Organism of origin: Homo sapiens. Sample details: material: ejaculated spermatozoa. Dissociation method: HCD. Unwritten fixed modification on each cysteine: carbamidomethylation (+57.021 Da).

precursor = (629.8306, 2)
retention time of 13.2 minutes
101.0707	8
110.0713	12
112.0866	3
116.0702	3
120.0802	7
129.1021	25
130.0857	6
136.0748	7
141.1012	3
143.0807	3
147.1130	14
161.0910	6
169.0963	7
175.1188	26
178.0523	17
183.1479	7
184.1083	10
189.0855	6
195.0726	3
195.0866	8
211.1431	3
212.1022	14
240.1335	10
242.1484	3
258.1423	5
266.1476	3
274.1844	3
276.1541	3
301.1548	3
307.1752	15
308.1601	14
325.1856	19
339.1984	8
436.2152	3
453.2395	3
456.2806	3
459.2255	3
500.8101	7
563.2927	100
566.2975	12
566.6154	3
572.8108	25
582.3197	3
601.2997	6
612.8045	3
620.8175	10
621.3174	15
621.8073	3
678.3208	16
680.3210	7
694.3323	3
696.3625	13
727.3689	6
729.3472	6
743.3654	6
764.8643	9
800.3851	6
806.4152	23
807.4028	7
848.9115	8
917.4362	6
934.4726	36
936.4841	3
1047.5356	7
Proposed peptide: NPLQKDPQYR
Probability: 90%
PTMs: none; Elemental formula: C55H87N17O17; Mass error: +0.0 ppm; Neutral mass: 1257.647 Da; Residues whose order the peaks leave open: P7-Y9
Fragment annotation:
* 101.0707 = imm(Q)
* 112.0866 = imm(R-NH3)
* 136.0748 = imm(Y)
* 175.1188 = y1
* 183.1479 = internal PL-CO
* 184.1083 = a2
* 195.0726 = b2-NH3
* 211.1431 = internal PL
* 212.1022 = b2
* 242.1484 = internal LQ
* 307.1752 = b3-H2O
* 308.1601 = b3-NH3
* 325.1856 = b3
* 436.2152 = b4-NH3
* 453.2395 = b4
* 459.2255 = y7-NH3²⁺
* 563.2927 = y4
* 572.8108 = y9²⁺
* 582.3197 = internal PLQKD
* 620.8175 = prec-H2O²⁺
* 621.3174 = prec-NH3²⁺
* 678.3208 = y5
* 696.3625 = b6
* 806.4152 = y6
* 917.4362 = y7-NH3
* 934.4726 = y7